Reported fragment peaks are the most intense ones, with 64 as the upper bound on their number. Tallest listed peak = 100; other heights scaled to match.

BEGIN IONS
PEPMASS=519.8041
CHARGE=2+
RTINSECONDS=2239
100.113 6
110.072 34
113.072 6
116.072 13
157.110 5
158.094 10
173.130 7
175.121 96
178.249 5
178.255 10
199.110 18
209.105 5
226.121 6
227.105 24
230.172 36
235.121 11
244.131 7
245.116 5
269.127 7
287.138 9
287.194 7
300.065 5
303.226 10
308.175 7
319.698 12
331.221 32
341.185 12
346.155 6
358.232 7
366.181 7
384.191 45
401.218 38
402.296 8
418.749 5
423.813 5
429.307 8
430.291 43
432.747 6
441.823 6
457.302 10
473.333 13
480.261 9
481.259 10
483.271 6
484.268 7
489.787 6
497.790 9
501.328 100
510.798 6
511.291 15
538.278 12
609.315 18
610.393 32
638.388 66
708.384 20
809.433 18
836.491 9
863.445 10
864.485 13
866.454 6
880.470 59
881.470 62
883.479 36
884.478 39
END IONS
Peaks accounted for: 175.121 = y(1) +R, 401.218 = y(3) +PE, 538.278 = y(4) +H, 609.315 = y(5) +A, 708.384 = y(6) +V, 331.221 = b(1) +[TMT6plex]-T, 430.291 = b(2) +V, 501.328 = b(3) +A, 638.388 = b(4) +H, 319.698 = b(4)²⁺, 864.485 = b(6) +PE, 432.747 = b(6)²⁺, 157.110 = y(1)-H2O, 158.094 = y(1)-NH3, 287.138 = y(2)-NH3, 384.191 = y(3)-NH3, 303.226 = a(1), 402.296 = a(2), 473.333 = a(3), 610.393 = a(4), 836.491 = a(6), 510.798 = p-H2O²⁺, 511.291 = p-NH3²⁺, 199.110 = int PE-CO, 209.105 = int AH, 227.105 = int PE, 235.121 = int HP, 308.175 = int VAH, 110.072 = imm H, 230.172 = cleaved tag
Putative peptide: [TMT6plex]-TVAHPER (95%)
Modified residues: a TMT 6/10/11-plex tag on the N-terminus | Formula: C42[13C]4H76N13[15N]O13 | Mass error: +11.1 ppm | Matched intensity: 64% | Cleavages seen: 5 of 6 | Source protein: Uroporphyrinogen decarboxylase (URO-D) domain-containing protein (Dhaf_1828, B8FQI1) | Taxon: Desulfitobacterium hafniense | Order not fixed by the main ion series: P5-E6

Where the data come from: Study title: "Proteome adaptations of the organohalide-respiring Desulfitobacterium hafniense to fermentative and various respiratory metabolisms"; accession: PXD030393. Source organism: Desulfitobacterium hafniense DCB-2. Recorded for this sample: strain: DCB-2; material: cells; extract: OFF-Gel peptide fraction; fraction: 10. Protein digestion was performed with trypsin. Precursors were fragmented using HCD; instrument: Orbitrap Fusion Lumos.